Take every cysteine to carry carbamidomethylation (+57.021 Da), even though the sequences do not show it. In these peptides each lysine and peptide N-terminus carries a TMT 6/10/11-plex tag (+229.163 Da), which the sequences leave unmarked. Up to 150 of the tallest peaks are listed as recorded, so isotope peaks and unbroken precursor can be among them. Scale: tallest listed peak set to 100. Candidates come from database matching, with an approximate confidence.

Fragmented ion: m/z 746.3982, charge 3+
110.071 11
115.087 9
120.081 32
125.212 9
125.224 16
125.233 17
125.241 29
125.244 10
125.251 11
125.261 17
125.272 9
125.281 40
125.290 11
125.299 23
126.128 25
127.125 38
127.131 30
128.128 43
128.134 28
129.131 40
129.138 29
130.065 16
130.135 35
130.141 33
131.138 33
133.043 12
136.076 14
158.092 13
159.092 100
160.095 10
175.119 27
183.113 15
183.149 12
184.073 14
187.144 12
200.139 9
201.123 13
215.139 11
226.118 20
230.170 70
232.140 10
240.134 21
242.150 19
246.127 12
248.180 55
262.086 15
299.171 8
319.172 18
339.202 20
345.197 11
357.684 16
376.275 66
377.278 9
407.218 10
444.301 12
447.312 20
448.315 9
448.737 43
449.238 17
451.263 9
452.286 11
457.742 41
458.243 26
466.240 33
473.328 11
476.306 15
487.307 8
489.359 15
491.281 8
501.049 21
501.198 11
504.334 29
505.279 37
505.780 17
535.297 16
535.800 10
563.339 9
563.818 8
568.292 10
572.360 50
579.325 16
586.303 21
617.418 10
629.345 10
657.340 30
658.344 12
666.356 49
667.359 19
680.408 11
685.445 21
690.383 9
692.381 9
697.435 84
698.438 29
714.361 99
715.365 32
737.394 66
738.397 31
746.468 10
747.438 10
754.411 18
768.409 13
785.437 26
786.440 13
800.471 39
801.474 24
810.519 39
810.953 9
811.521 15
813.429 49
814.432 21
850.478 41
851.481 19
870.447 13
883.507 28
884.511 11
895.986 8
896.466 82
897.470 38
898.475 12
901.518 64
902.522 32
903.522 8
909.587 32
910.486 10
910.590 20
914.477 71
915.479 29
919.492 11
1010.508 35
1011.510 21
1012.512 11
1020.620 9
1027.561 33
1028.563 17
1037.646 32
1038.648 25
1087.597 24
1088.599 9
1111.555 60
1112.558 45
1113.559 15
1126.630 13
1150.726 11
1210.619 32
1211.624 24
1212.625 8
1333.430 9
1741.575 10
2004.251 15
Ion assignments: 175.12 y1; 232.14 y2; 319.17 y3; 466.24 y4; 579.33 y5; 666.36 y6; 737.39 y7; 850.48 y8; 1010.51 y9; 1111.56 y10; 1210.62 y11; 345.20 b1; 586.30 b4; 657.34 b5; 714.36 b6; 813.43 b7; 914.48 b8; 1027.56 b9; 1126.63 b10; 158.09 y1-NH3; 568.29 b4-H2O; 896.47 b8-H2O; 629.35 a5; 785.44 a7; 120.08 imm(F); 133.04 imm(C(cam)); 230.17 cleaved tag; 126.13 reporter; 127.13 reporter; 127.13 reporter; 128.13 reporter; 128.13 reporter; 129.13 reporter; 129.14 reporter; 130.14 reporter; 130.14 reporter; 131.14 reporter; 658.34 b5 13C; 667.36 y6 13C; 715.37 b6 13C; 738.40 y7 13C; 786.44 a7 13C; 814.43 b7 13C; 851.48 y8 13C; 897.47 b8-H2O 13C; 898.48 b8-H2O 13C2; 915.48 b8 13C; 1011.51 y9 13C; 1012.51 y9 13C2; 1028.56 b9 13C; 1112.56 y10 13C; 1113.56 y10 13C2; 1211.62 y11 13C; 1212.63 y11 13C2
Peptide call: DGPSAGVTIVTCLASLFSGR (99%)
Theoretical neutral mass: 2236.1725 Da; Mass error: +0.1 ppm; Cleavages seen: 17 of 19; Precursor neutral mass: 2236.173 Da
Likely interfering peptide: TIQIDTWLQVIPQLIAR [z=3] - 444.30 b2; 572.36 b3; 685.45 b4; 697.44 y6; 800.47 b5; 810.52 y7; 901.52 b6; 909.59 y8; 1037.65 y9; 1087.60 b7; 1150.73 y10

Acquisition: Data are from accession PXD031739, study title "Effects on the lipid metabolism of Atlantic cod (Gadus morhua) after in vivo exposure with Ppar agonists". The sample was taken from Gadus morhua. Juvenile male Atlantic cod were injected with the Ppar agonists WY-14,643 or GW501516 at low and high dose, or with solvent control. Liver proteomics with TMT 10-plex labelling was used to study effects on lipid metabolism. Liver lysed in urea, trypsin digested, TMT 10-plex labelled, high-pH reversed-phase fractionated into 8 fractions, 2-hour nano-LC gradient, Q Exactive HF. Digestion enzyme: trypsin. Ion dissociation was performed by HCD.